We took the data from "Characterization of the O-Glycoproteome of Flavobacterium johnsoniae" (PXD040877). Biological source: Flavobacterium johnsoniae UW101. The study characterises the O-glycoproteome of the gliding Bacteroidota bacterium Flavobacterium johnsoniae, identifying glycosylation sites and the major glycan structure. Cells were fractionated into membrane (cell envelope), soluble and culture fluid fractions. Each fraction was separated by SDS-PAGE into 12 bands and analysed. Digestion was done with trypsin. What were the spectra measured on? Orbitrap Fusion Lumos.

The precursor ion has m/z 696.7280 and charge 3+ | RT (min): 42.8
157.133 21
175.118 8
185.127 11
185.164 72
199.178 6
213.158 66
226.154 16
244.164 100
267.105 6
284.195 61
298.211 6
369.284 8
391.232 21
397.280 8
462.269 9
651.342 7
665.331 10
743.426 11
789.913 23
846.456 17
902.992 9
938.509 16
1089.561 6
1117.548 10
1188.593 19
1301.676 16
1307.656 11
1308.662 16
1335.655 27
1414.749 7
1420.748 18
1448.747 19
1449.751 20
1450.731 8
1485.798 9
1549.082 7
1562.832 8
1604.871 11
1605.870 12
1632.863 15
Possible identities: {"LVAILGGQETIRDFIAFPK": 0.90}
Modified residues: none
Calculated monoisotopic mass: 2087.1779 Da
Explained intensity: 62%
Bonds covered: 7 of 18
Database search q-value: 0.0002
Order not shown by the fragments: L1-V2, G6-I15, P18-K19
Assignments: 244.16 -> y2 | 185.16 -> a2 | 213.16 -> b2 | 284.20 -> b3 | 789.91 -> y14++ | 391.23 -> y3 | 157.13 -> int. AI-CO | 846.46 -> y15++ | 226.15 -> y2-H2O | 938.51 -> y17++ | 185.13 -> int. AI | 462.27 -> y4 | 902.99 -> y16++ | 397.28 -> b4 | 369.28 -> a4 | 298.21 -> int. AIL